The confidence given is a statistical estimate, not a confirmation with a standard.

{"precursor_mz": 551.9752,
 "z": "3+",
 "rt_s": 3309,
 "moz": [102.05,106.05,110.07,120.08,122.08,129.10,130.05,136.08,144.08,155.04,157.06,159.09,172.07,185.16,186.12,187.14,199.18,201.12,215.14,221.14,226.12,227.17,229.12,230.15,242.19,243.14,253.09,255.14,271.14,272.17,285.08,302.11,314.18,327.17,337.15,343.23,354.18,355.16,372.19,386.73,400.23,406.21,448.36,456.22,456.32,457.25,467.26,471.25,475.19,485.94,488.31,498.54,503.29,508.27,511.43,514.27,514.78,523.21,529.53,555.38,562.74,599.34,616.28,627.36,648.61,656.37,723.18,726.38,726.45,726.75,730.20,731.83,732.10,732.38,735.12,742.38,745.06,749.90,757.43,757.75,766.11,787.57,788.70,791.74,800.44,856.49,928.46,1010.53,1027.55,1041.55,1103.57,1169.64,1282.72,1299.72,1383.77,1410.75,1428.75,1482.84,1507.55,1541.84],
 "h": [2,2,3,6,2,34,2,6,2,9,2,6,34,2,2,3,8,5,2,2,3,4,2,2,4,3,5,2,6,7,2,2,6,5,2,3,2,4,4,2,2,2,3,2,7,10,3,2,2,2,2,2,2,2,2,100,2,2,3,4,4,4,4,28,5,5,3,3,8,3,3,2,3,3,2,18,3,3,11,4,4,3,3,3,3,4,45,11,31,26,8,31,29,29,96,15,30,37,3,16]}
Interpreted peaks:
m/z 272.17: y2 +PR
m/z 400.23: y3 +Q
m/z 457.25: y4 +G
m/z 514.27: y5 +G
m/z 627.36: y6 +I
m/z 314.18: y6++
m/z 742.38: y7 +D
m/z 928.46: y8 +W
m/z 1041.55: y9 +I
m/z 1169.64: y10 +K
m/z 1282.72: y11 +I
m/z 1383.77: y12 +T
m/z 1482.84: y13 +V
m/z 172.07: b2 +GN
m/z 271.14: b3 +V
m/z 372.19: b4 +T
m/z 726.45: b7 +IKI
m/z 1027.55: b9 +WD
m/z 255.14: y2-NH3
m/z 456.22: y8-NH3++
m/z 155.04: b2-NH3
m/z 354.18: b4-H2O
m/z 355.16: b4-NH3
m/z 467.26: b5-H2O
m/z 1010.53: b9-NH3
m/z 144.08: a2
m/z 243.14: a3
m/z 187.14: TI-CO internal
m/z 201.12: VT internal
m/z 215.14: TI internal
m/z 226.12: QP internal
m/z 229.12: DI internal
m/z 242.19: IK internal
m/z 302.11: WD internal
m/z 343.23: TIK internal
m/z 456.32: TIKI internal
m/z 159.09: immonium W
Peptide: GNVTIKIWDIGGQPR (50%); alternatively GNVTIKLWDIGGQPR (50%)
Leucine and isoleucine cannot be told apart here.

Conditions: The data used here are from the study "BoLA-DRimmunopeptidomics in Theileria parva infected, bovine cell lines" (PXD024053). Sample from Bos taurus. Cell lysis, BoLA-I depletion then BoLA-DR immunoaffinity capture (ILA-21), acid elution, RP-HPLC fractionation with odd/even pooling; nanoLC-MS/MS on PepMap C18, HCD top20 on Orbitrap Fusion Lumos or Q Exactive HF-X. Sample preparation did not include digestion with a protease.